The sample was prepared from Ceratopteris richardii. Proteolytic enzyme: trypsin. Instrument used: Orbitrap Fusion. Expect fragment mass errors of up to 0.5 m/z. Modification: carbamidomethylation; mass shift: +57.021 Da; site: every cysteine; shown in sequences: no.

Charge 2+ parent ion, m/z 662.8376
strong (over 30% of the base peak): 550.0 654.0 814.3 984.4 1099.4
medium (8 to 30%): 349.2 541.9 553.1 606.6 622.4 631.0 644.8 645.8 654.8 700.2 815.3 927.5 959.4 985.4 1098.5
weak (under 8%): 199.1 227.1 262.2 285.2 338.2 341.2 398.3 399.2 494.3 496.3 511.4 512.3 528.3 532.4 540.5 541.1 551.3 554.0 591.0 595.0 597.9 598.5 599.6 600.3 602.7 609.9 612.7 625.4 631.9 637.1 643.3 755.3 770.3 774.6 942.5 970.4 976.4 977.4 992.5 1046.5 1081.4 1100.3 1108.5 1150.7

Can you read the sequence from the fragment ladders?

With a charge of 2+, the precursor at m/z 662.8376 amounts to 1323.661 Da as a neutral molecule.

With water plus a proton (19.018) as the starting point, the y ladder from the C-terminus reads:
y2 262.2: +243.2 = a gap, perhaps D + K/Q, or E + N, or G + W, or R + S
y3 349.2: +87.0 = S
y4 496.3: +147.1 = F
y5 553.1: +56.8 = G
y6 700.2: +147.1 = a mass that would fit F, or M(+15.99)
y7 814.3: +114.1 = N
y8 927.5: +113.2 = L/I
y9 984.4: +56.9 = G
y10 1098.5: +114.1 = N
Last y -> MH+ (whole peptide): 226.2 = a gap, perhaps E + P, or L/I + L/I

b series, read from the N-terminus, starting from a proton (1.007):
b2 227.1: +226.1 = a gap, perhaps E + P, or L/I + L/I
b3 341.2: +114.1 = N
b4 398.3: +57.1 = G
b5 511.4: +113.1 = L/I
b6 625.4: +114.0 = N
b(n) 976.4: +351.0 = a stretch of undetermined residues
b(n) 1150.7: +174.3 = a mass that would fit S + S
Last b ion to MH+ minus water: 156.0 = R

Between the cleavages of b 1150.7 and y 262.2, by the precursor mass: 87.2 = S

So far the sequence reads <gap 226.1>NGLN<gap 147.1>GFSSR, with masses in place of the unread parts. Leu and Ile weigh the same, so both are written L.

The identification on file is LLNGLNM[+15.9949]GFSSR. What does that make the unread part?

The gap of 226.1 is LL, calculated 226.168.
The gap of 147.1 is M[+15.9949], calculated 147.035.
Total: 1323.661 Da calculated, 1323.661 Da from the precursor.

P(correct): 0.99
Peak annotations:
m/z 199.1: a2
m/z 227.1: b2
m/z 262.2: y2
m/z 341.2: b3
m/z 349.2: y3
m/z 398.3: b4
m/z 494.3: b5-NH3
m/z 496.3: y4
m/z 511.4: b5
m/z 550.0: y10(2+)
m/z 553.1: y5
m/z 554.0: y5+i
m/z 606.6: y11(2+)
m/z 625.4: b6
m/z 654.0: prec-H2O(2+)
m/z 654.8: prec-NH3(2+)
m/z 700.2: y6
m/z 755.3: b7-NH3
m/z 814.3: y7
m/z 815.3: y7+i
m/z 927.5: y8
m/z 959.4: b9-NH3
m/z 976.4: b9
m/z 984.4: y9
m/z 985.4: y9+i
m/z 1046.5: b10-NH3
m/z 1098.5: y10
m/z 1150.7: b11